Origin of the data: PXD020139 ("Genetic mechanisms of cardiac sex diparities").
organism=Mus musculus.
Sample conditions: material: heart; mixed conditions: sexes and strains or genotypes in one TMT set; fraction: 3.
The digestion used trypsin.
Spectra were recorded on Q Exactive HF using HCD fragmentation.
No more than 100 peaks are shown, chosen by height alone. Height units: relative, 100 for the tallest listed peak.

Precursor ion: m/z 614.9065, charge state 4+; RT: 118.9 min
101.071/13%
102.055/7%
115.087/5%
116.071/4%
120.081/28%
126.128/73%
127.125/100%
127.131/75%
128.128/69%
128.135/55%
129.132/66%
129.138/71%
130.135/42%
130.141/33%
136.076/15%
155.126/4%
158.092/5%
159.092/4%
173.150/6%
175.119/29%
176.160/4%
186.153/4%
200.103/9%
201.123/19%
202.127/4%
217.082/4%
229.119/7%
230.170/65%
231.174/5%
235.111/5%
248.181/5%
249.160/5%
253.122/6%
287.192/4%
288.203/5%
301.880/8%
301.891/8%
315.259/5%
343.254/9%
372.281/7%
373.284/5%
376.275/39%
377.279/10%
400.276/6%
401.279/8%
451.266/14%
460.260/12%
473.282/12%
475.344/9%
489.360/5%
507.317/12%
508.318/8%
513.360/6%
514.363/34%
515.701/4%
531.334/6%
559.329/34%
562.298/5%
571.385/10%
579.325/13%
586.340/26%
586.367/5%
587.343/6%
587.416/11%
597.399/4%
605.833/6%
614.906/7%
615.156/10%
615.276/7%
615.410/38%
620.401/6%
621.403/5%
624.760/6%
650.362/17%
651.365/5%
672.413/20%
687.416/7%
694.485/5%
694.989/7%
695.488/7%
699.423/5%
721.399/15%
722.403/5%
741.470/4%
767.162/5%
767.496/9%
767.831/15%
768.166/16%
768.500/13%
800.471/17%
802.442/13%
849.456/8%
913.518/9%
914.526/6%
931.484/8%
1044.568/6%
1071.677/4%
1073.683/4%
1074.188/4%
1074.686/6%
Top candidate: [TMT6plex]-LQDLVDK[TMT6plex]LQLK[TMT6plex]VK[TMT6plex]
ID confidence: strong
Mass error: +2.3 ppm | Precursor neutral mass: 2455.597 Da | Order not fixed by the main ion series: Q2-D3, V5-D6, K7-K11
Fragment assignments:
101.071 imm(Q)
126.128 tag reporter
127.125 tag reporter
127.131 tag reporter
128.128 tag reporter
128.135 tag reporter
129.132 tag reporter
129.138 tag reporter
130.135 tag reporter
130.141 tag reporter
230.170 intact tag
231.174 intact tag M+1
315.259 a1
343.254 b1
376.275 y1
377.279 y1 M+1
475.344 y2
586.340 b3
587.343 b3 M+1
614.906 precursor++++
615.156 precursor++++ M+1
699.423 b4
913.518 b6
914.526 b6 M+1